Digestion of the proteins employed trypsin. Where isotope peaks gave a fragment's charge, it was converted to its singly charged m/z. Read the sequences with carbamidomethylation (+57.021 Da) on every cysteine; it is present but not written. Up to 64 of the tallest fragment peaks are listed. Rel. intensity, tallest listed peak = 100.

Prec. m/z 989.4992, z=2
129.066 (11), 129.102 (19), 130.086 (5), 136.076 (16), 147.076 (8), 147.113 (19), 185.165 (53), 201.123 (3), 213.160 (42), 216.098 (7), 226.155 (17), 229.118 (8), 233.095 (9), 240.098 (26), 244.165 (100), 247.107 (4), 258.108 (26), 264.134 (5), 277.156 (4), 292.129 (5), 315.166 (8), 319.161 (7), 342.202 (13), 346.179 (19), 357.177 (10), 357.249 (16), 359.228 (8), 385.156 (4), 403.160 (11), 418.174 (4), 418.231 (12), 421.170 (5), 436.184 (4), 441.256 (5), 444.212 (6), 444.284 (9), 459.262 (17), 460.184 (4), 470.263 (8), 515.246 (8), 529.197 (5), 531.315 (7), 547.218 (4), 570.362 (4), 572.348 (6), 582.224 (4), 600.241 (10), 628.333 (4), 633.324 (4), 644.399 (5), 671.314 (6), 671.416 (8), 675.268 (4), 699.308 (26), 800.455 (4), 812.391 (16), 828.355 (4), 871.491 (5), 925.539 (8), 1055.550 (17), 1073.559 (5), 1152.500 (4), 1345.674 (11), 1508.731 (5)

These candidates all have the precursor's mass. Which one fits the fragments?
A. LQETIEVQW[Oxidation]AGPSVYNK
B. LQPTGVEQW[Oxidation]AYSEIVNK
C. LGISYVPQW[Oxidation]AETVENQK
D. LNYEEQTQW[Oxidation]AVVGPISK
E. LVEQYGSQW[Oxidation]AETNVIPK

Candidate E. Count of matched b and y ions: 1 for A, 1 for B, 1 for C, 2 for D and 14 for E.

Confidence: probable
Annotation: 129.102 (y1-H2O), 130.086 (y1-NH3), 136.076 (Imm-Y), 147.113 (y1), 185.165 (a2), 201.123 (int(VE-CO)), 213.160 (b2), 216.098 (int(SQ)), 226.155 (y2-H2O), 229.118 (int(VE)), 240.098 (int(EQ-H2O)), 244.165 (y2), 258.108 (int(EQ)), 264.134 (int(QY-CO)), 292.129 (int(QY)), 315.166 (int(TNV)), 342.202 (b3), 357.177 (int(VEQ)), 357.249 (y3), 403.160 (int(W[Oxidation]AE)), 418.174 (int(SQW[Oxidation])), 421.170 (int(EQY)), 436.184 (int(QYGS)), 444.212 (int(ETNV)), 470.263 (b4), 570.362 (y5), 633.324 (b5), 671.416 (y6), 800.455 (y7), 871.491 (y8), 1055.550 (y9-H2O), 1073.559 (y9), 1345.674 (y12), 1508.731 (y13)